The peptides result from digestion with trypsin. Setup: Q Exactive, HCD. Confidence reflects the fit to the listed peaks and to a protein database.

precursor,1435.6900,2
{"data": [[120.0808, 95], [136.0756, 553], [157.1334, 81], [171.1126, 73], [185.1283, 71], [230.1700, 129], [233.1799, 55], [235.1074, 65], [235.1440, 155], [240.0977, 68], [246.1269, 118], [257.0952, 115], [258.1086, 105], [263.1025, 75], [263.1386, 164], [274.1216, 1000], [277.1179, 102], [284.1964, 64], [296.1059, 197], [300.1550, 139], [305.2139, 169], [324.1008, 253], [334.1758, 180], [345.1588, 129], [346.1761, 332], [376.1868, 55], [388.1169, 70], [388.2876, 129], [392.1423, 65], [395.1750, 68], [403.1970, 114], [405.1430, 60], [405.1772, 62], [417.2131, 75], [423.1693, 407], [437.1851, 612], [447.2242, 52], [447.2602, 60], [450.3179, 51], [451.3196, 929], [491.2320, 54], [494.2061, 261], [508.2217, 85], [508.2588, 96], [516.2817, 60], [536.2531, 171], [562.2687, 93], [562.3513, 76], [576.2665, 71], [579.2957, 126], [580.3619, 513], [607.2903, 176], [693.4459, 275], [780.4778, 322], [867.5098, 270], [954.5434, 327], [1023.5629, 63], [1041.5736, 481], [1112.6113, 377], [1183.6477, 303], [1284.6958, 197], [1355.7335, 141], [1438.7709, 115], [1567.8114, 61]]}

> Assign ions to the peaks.
mz,ion
120.0808,imm F
136.0756,imm Y
157.1334,internal AL-28
171.1126,internal VA
185.1283,internal AL
235.1074,internal DF-28
235.1440,internal YV-28
240.0977,internal EQ-18
246.1269,a_2
258.1086,internal EQ
263.1025,internal DF
263.1386,internal YV
274.1216,b_2
277.1179,internal FE
284.1964,internal VAL
296.1059,internal C(cam)Y-28
300.1550,internal ALD
305.2139,tag ion
324.1008,internal C(cam)Y
334.1758,internal YVA
376.1868,internal LDF
392.1423,internal DFE
405.1430,internal QEM(ox)
405.1772,internal FEQ
423.1693,internal C(cam)YV
437.1851,b_3
447.2242,internal ALDF
447.2602,internal YVAL
451.3196,y_1
494.2061,internal C(cam)YVA
508.2588,a_4
536.2531,b_4
562.3513,y_2-18
579.2957,a_5
580.3619,y_2
607.2903,b_5
693.4459,y_3
780.4778,y_4
867.5098,y_5
954.5434,y_6
1023.5629,y_7-18
1041.5736,y_7
1112.6113,y_8
1183.6477,y_9
1284.6958,y_10
1355.7335,y_11
1438.7709,y_12-64
1567.8114,y_13-64

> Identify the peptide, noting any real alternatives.
LC(cam)YVALDFEQEM(ox)ATAASSSSLEK(tmtpro)
Conf.: confident, 99%
Could also be: none